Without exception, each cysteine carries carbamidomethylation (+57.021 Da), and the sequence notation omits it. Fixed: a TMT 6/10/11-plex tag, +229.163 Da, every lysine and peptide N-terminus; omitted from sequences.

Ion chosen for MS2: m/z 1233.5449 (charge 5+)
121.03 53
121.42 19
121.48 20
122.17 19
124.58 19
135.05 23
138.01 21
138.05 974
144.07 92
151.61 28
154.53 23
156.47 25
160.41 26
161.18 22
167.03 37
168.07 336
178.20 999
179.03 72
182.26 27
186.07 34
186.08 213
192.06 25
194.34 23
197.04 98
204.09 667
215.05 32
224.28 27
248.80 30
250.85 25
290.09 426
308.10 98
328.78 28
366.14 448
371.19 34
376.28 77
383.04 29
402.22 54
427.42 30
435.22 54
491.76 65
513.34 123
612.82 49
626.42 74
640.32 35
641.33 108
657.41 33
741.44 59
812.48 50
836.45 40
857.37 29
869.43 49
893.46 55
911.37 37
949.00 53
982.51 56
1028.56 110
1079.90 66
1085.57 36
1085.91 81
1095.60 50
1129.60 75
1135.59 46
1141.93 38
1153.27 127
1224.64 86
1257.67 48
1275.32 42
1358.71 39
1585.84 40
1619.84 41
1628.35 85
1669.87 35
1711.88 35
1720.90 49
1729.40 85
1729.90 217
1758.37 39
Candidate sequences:
  GDTHTQILEGLQFN(HexNAc5Hex6NeuGc3)LTQTSEADIHK (90%)
Molecular formula: C245[13C]8H406N44[15N]2O129 | Calculated mass: 6162.6833 Da | Mass error: +0.8 ppm | Explained intensity: 68% | Cleavages seen: 18 of 24 | Neutral mass: 6162.688 Da | Stretches of unproven order: G1-D2, T3-H4, L11-F13, N14-L15, S19-E20
Explained peaks:
- y1 +K, 376.28
- y2 +H, 513.34
- y3 +I, 626.42
- y4 +D, 741.44
- y5 +A, 812.48
- y7 +SE, 1028.56
- y8 +T, 1129.60
- y9 +Q, 1257.67
- y10 +T, 1358.71
- y12 +NL, 1585.84
- b2 +GD, 402.22
- b4 +TH, 640.32
- b5²⁺ +T, 371.19
- b6 +Q, 869.43
- b6²⁺, 435.22
- b7 +I, 982.51
- b7²⁺, 491.76
- b8 +L, 1095.60
- b9 +E, 1224.64
- b9²⁺, 612.82
- b10²⁺ +G, 641.33
- b13 +LQF, 1669.87
- b15²⁺ +NL, 949.00
- HexNAc fragment oxonium, 138.05
- HexNAc fragment oxonium, 144.07
- HexNAc-2H2O oxonium, 168.07
- HexNAc-H2O oxonium, 186.08
- HexNAc oxonium, 204.09
- NeuGc-H2O oxonium, 290.09
- NeuGc oxonium, 308.10
- HexHexNAc oxonium, 366.14
- Y0³⁺, 1085.57
- Y1³⁺, 1153.27
- Y1²⁺, 1729.40
- Y0³⁺ iso1, 1085.91
- Y1²⁺ iso1, 1729.90

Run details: Sample organism: Mus musculus. Recorded for this sample: run type: fraction series; material: liver; genotype: Hlcs floxed; time: 24 h fasted; tmt mix: eGFP-injected control and iCre-injected Hlcs liver knockout; fraction: 13. Proteins were subjected to digestion with trypsin. Which instrument and fragmentation? Orbitrap Fusion Lumos and HCD.